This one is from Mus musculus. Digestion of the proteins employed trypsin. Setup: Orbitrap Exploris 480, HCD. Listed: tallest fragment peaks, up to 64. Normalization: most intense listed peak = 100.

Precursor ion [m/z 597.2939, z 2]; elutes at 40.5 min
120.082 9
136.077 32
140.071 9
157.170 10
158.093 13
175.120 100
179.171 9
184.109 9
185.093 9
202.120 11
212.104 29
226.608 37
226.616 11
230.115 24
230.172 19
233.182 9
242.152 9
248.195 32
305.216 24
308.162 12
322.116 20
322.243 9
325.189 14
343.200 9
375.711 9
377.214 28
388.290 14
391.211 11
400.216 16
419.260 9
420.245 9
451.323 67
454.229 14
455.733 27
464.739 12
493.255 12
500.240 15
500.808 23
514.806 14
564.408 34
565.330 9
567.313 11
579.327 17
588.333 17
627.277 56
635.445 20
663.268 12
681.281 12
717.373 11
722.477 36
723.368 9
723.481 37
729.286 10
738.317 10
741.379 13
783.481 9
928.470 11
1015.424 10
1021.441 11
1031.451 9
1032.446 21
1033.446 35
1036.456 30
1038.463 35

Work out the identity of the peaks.
175.12 -> y(1) | 627.28 -> y(5) | 567.31 -> b(2) | 741.38 -> b(4) | 158.09 -> y(1)-NH3 | 723.37 -> b(4)-H2O | 120.08 -> F immonium | 136.08 -> Y immonium | 305.22 -> intact tag

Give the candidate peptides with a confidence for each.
{"[TMTpro]-FDSSYDR": "90%"}

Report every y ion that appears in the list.
y1 and y5.

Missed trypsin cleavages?
None present.